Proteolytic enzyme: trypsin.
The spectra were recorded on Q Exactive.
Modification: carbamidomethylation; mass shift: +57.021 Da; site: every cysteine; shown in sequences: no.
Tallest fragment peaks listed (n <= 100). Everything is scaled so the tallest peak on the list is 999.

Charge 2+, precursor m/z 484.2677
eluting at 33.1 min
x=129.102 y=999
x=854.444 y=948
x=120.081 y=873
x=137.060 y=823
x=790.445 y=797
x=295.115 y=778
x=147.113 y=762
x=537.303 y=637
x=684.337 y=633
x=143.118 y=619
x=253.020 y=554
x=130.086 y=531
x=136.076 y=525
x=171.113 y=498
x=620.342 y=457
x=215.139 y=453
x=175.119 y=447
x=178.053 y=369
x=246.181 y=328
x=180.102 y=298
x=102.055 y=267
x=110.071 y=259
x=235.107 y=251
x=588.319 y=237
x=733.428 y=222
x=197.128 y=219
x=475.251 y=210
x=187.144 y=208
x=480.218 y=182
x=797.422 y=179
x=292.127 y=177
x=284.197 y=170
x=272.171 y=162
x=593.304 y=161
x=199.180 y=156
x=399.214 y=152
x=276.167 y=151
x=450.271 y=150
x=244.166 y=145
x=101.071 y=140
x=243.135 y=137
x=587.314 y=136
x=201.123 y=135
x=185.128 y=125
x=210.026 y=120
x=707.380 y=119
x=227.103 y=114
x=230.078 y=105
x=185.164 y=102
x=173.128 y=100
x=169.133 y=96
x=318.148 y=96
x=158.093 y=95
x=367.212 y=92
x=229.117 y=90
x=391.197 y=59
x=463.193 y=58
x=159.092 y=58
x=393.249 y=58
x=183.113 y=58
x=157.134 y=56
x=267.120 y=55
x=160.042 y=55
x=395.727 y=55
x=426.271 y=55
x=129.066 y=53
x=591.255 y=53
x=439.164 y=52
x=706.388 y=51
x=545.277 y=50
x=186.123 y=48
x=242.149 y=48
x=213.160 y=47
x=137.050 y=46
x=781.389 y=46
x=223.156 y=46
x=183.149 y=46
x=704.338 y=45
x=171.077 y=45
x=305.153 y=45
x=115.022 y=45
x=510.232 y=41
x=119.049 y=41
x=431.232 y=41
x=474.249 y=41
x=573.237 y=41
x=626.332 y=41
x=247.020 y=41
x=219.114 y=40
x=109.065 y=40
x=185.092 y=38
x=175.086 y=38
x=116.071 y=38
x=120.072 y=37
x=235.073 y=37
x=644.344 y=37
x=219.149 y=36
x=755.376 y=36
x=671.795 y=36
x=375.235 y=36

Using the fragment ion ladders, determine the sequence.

The precursor has m/z 484.2677 and charge 2+, which gives a neutral mass of 966.521 Da.

With water plus a proton (19.018) as the starting point, the y ladder from the C-terminus reads:
y1 147.113: +128.095 = K
y2 246.181: +99.068 = V
y3 393.249: +147.068 = F
y4 450.271: +57.022 = G
y5 537.303: +87.032 = S
y6 684.337: +147.034 = M(+15.99)
y7 797.422: +113.085 = L/I
y8 854.444: +57.022 = G
Interval from the last y ion to the full peptide (MH+): 113.08 = L/I

b ladder as read from the N-terminus, with a proton (1.007) as the base:
b2 171.113: +170.106 = a gap that may be A + V, or G + L/I (this step gives no order)
b3 284.197: +113.084 = L/I
b4 431.232: +147.035 = M(+15.99)

LGLM[+15.9949]SGFVK is the matched peptide, and its calculated mass is 966.521 Da. Caveat: nothing in these steps tells L from I.

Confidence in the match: 99%
Marked peaks: y(1) 147.11; y(2) 246.18; y(3) 393.25; y(4) 450.27; y(5) 537.30; y(6) 684.34; y(7) 797.42; y(7)²⁺ 399.21; y(8) 854.44; b(2) 171.11; b(3) 284.20; b(4) 431.23; y(1)-H2O 129.10; y(1)-NH3 130.09; y(6)-CH4SO 620.34; y(7)-CH4SO 733.43; y(7)-CH4SO²⁺ 367.21; y(8)-CH4SO 790.45; b(7)-H2O 704.34; a(2) 143.12; internal-SGF 292.13; internal-GLM[+15.9949] 318.15; internal-SGFV 391.20; internal-M[+15.9949]SGF 439.16; immonium F 120.08